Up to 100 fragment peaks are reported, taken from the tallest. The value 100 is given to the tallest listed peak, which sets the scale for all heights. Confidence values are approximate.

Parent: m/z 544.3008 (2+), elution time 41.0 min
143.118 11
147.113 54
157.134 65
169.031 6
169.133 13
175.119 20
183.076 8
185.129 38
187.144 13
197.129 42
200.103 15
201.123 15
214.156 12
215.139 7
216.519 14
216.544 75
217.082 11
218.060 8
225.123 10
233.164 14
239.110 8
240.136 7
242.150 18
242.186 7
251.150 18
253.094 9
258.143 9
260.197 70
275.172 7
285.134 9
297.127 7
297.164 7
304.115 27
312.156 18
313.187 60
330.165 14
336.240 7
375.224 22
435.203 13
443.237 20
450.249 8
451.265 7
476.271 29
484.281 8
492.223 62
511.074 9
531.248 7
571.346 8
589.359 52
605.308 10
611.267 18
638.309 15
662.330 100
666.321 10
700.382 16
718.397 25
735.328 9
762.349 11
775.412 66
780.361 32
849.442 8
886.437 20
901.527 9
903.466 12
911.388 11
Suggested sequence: ALQLGLGC[Carbamidomethyl]QK, 0.99
Calculated mass: 1086.5856 Da | Precursor error: +1.4 ppm | Backbone bonds with an ion: 8 of 9 | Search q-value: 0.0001 | Taxon: Bos taurus | Precursor neutral mass: 1086.587 Da | Residues whose order the peaks leave open: A1-L2
Peak assignments: y1 (147.113), a2 (157.134), b2 (185.129), y2-NH3 (258.143), y2 (275.172), b3 (313.187), y3 (435.203), y4 (492.223), y5 (605.308), y6 (662.330), y7 (775.412), y8-NH3 (886.437), y8 (903.466)

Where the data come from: Species: Bos taurus. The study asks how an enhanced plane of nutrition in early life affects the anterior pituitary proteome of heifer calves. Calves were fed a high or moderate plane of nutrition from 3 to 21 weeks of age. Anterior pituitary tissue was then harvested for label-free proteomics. Sample details: material: anterior pituitary; treatment: high plane of nutrition; time: 21 weeks of age. The proteins had been digested by trypsin. The peptide ions were fragmented by HCD; the mass spectrometer was Q Exactive HF.